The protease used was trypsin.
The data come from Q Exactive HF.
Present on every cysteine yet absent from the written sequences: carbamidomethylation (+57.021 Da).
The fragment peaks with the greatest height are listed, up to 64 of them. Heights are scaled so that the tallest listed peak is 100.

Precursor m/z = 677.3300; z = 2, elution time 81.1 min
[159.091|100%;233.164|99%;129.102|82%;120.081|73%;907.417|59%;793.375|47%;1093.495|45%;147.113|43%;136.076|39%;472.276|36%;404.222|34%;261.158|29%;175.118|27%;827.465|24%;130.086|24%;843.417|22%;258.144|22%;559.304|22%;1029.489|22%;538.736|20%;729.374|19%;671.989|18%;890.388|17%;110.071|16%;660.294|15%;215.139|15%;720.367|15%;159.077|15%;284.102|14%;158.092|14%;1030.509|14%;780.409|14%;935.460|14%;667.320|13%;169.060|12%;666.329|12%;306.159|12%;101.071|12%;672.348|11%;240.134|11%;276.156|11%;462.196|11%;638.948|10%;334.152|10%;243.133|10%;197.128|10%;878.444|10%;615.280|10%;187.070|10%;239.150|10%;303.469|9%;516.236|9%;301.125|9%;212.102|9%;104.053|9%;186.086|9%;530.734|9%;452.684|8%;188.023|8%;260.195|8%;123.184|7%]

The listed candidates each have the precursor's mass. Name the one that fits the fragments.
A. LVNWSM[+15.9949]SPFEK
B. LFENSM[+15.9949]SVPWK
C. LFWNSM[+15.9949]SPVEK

C, i.e. LFWNSM[+15.9949]SPVEK. Series b and y, matched ions: 2 for A, 3 for B and 8 for C.

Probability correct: 0.99
Fragment assignments: 104.05 (imm M), 120.08 (imm F), 129.10 (y1-H2O), 130.09 (y1-NH3), 147.11 (y1), 159.09 (imm W), 197.13 (PV internal), 233.16 (a2), 258.14 (y2-H2O), 261.16 (b2), 276.16 (y2), 306.16 (FW-CO internal), 334.15 (FW internal), 472.28 (y4), 538.74 (y9-NH3 2+), 559.30 (y5), 729.37 (y7-CH4SO), 793.38 (y7), 843.42 (y8-CH4SO), 890.39 (y8-NH3), 907.42 (y8), 1093.50 (y9)